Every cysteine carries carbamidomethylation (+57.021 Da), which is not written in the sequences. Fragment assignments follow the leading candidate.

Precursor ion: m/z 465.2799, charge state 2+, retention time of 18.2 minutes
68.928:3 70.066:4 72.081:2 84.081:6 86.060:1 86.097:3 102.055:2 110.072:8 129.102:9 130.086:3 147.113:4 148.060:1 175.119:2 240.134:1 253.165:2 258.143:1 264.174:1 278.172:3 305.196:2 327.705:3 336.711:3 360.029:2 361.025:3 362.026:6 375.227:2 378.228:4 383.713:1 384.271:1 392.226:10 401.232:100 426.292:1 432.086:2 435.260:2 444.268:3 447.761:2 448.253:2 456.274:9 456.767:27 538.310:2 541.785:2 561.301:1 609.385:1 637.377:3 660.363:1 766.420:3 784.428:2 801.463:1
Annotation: 147.113 = y1, 375.227 = y3, 660.363 = y5, 426.292 = b3, 278.172 = b4++, 327.705 = b5++, 392.226 = b6++, 129.102 = y1-H2O, 130.086 = y1-NH3, 258.143 = y2-H2O, 253.165 = b2-NH3, 538.310 = b4-NH3, 637.377 = b5-NH3, 766.420 = b6-NH3, 383.713 = b6-NH3++, 456.274 = precursor-H2O++, 456.767 = precursor-NH3++, 72.081 = imm V, 84.081 = imm K-NH3, 86.097 = imm L/I, 102.055 = imm E
Candidate peptides: {"LRREVEK": "secure, 98%"}
Mass error: -0.2 ppm | Explained intensity: 38% | Cleavages seen: 5 of 6 | Protein match: Endoplasmic reticulum chaperone BiP (HSPA5, P11021) | Location: 288-294 | Organism: Homo sapiens | Neutral mass: 928.545 Da | Order taken from the database: L1-R2

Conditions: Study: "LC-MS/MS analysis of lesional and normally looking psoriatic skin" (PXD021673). Sample: Homo sapiens. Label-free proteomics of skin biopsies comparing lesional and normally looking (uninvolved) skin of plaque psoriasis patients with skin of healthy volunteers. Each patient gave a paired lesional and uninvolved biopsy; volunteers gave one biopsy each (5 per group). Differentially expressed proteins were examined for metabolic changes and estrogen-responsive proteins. Sample conditions: material: healthy skin; clinical group: healthy volunteer. Cleaved with trypsin. Acquisition details: instrument Q Exactive, fragmentation HCD.